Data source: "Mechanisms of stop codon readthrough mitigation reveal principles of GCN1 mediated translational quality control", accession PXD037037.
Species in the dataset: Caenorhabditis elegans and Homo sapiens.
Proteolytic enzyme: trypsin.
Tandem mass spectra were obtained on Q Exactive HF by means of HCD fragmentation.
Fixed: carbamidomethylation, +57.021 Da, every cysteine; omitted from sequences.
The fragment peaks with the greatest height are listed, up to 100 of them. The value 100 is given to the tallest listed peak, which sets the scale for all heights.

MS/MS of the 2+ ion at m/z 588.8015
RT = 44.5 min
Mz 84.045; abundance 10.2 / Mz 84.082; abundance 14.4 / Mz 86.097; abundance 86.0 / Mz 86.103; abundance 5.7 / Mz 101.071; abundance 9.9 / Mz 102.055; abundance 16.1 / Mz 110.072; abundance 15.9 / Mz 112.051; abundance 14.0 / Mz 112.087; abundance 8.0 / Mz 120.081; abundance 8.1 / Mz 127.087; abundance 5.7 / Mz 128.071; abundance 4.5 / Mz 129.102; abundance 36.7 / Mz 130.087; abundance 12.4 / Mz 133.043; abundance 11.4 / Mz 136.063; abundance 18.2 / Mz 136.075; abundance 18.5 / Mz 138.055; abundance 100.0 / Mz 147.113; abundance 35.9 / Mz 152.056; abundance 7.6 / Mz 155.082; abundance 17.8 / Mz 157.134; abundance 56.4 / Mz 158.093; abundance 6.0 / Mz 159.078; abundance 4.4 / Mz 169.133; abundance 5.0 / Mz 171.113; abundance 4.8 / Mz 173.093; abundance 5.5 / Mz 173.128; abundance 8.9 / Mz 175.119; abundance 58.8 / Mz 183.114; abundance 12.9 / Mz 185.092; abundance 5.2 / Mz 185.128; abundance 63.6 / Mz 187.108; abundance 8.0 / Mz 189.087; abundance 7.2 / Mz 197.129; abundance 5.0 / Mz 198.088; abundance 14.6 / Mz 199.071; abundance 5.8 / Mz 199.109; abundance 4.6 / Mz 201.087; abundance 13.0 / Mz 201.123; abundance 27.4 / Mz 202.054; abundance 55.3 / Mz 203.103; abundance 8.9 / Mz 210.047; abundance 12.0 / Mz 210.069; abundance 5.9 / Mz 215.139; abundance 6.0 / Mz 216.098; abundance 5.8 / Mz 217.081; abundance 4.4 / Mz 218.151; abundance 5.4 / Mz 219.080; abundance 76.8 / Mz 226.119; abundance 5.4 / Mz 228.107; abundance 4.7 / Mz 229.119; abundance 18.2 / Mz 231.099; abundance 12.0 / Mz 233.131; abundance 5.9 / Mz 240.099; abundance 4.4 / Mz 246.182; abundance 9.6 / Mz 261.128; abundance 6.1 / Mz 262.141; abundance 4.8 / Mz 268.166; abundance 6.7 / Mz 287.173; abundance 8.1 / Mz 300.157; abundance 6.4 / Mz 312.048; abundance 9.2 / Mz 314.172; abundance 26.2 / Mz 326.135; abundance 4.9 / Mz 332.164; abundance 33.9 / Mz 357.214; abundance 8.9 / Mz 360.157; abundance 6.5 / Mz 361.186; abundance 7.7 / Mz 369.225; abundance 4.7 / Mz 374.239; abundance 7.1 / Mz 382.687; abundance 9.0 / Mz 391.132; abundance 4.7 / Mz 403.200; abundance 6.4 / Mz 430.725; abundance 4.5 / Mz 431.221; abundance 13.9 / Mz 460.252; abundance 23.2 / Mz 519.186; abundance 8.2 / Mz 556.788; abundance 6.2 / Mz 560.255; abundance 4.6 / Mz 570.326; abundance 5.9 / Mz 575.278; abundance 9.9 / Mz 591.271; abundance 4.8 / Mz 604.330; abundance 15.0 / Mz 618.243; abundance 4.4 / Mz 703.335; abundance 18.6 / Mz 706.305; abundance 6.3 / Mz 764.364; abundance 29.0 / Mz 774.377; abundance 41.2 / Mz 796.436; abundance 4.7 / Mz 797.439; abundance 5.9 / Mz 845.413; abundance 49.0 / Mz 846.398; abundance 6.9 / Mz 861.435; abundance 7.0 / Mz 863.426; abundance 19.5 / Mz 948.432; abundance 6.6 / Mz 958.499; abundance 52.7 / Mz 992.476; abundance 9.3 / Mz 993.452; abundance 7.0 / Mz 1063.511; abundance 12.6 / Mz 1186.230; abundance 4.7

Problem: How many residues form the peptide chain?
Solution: 10 residues long.

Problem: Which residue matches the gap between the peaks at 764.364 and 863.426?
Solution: Observed 99.062, residue mass 99.068, matched to valine (V).

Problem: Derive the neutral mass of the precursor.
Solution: 1175.588 Da. Working: subtract the proton mass 1.00728 from the m/z, then multiply by 2.

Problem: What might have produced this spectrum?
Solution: {"LAEVCTEQVK": "confident, 99%"}

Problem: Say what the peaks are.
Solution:
| m/z | ion |
|---|---|
| 147.113 | y1+ |
| 246.182 | y2+ |
| 374.239 | y3+ |
| 604.330 | y5+ |
| 764.364 | y6+ |
| 382.687 | y6++ |
| 863.426 | y7+ |
| 992.476 | y8+ |
| 1063.511 | y9+ |
| 185.128 | b2+ |
| 314.172 | b3+ |
| 129.102 | y1-H2O+ |
| 130.087 | y1-NH3+ |
| 357.214 | y3-NH3+ |
| 845.413 | y7-H2O+ |
| 846.398 | y7-NH3+ |
| 157.134 | a2+ |
| 300.157 | internal AEV |
| 391.132 | internal CTE |
| 519.186 | internal CTEQ |
| 84.045 | Imm-E-H2O |
| 84.082 | Imm-K-NH3 |
| 86.097 | Imm-L/I |
| 101.071 | Imm-Q |
| 102.055 | Imm-E |
| 133.043 | Imm-C(cam) |

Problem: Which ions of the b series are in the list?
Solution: b2 and b3.

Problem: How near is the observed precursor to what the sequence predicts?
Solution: Using the theoretical m/z of 588.8001, one obtains an error of +2.4 ppm.

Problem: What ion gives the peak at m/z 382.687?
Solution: m/z: 382.687 | Ion: y6++ | Description: the last 6 residues (CTEQVK), charge 2+

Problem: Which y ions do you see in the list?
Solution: y1, y2, y3, y5, y6, y7, y8 and y9.